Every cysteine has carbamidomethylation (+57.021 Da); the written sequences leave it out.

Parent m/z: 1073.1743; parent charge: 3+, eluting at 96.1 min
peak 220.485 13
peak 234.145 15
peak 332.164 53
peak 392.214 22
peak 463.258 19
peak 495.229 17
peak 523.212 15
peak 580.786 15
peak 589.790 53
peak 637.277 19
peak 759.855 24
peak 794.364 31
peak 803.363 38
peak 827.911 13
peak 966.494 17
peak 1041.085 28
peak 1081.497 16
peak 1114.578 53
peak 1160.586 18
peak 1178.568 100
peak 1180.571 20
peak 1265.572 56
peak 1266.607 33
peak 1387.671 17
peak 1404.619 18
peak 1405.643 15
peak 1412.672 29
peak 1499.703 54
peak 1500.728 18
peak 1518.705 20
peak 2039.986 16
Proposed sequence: M[Oxidation]ALYLQDHTDSINSLSFSPDGSM[Oxidation]VLASASK
P(correct): 90%
Mods: oxidation on M1 and oxidation on M23
Chemical formula: C137H217N35O50S2
Monoisotopic mass: 3216.4955 Da
Precursor error: +1.7 ppm
Explained intensity: 64%
Protein: Uncharacterized protein (RvY_17077-1, A0A1D1W0W6)
Location: 173-202
Observed mass: 3216.501 Da
Assigned peaks: 234.145 [y2], 332.164 [b3], 392.214 [y4], 495.229 [b4], 580.786 [y12-H2O++], 589.790 [y12++], 637.277 [b11-H2O++], 759.855 [b13++], 794.364 [b14-H2O++], 803.363 [b14++], 966.494 [y10], 1114.578 [y12-CH4SO], 1178.568 [y12], 1412.672 [y14], 1499.703 [y15], 1518.705 [b13]

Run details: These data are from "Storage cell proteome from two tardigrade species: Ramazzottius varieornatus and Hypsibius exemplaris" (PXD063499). Species listed for the study: Ramazzottius varieornatus and Hypsibius exemplaris. Experimental condition: material: storage cells; treatment: starved 48 h. The peptides result from digestion with trypsin. Fragmentation by HCD; spectra measured on Orbitrap Exploris 480.